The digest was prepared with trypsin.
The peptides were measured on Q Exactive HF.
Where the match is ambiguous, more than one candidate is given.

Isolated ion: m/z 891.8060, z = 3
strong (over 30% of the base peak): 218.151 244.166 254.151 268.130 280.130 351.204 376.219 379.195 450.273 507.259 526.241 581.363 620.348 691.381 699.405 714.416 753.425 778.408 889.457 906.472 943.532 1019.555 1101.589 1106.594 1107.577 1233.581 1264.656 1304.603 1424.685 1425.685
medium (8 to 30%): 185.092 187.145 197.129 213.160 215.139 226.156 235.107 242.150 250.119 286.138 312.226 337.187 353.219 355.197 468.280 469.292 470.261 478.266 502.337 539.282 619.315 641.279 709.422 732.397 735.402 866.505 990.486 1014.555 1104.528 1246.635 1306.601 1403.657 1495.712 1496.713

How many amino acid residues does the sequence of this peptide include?
It contains 27 residues.

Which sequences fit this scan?
LAPSTPGVTLIQAC(cam)GTSLQSALMSAAK (prob. 99%)

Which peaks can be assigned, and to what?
[(906.472, "y_9"), (376.219, "y_4"), (268.130, "PST-H2O internal"), (778.408, "y_8"), (1264.656, "y_13"), (351.204, "b_4-H2O"), (1106.594, "y_11"), (507.259, "y_5"), (1019.555, "y_10"), (620.348, "y_6"), (581.363, "PGVTLI internal"), (218.151, "y_2"), (691.381, "y_7"), (254.151, "PGV internal"), (1425.685, "y_14+i"), (1424.685, "y_14"), (539.282, "PSTPGV internal"), (355.197, "TPGV internal"), (468.280, "PGVTL internal"), (337.187, "y_7-H2O(2+)"), (1496.713, "y_15+i"), (1246.635, "y_13-H2O"), (470.261, "b_5"), (1495.712, "y_15"), (286.138, "PST internal")]

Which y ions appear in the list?
y2, y4, y5, y6, y7, y8, y9, y10, y11, y13, y14 and y15.

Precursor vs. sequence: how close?
theoretical_mz=891.8032; error=+3.2 ppm.

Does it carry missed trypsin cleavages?
No.

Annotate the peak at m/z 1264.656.
Identity of m/z 1264.656: y_13 - the last 13 residues (GTSLQSALMSAAK), charge 1+.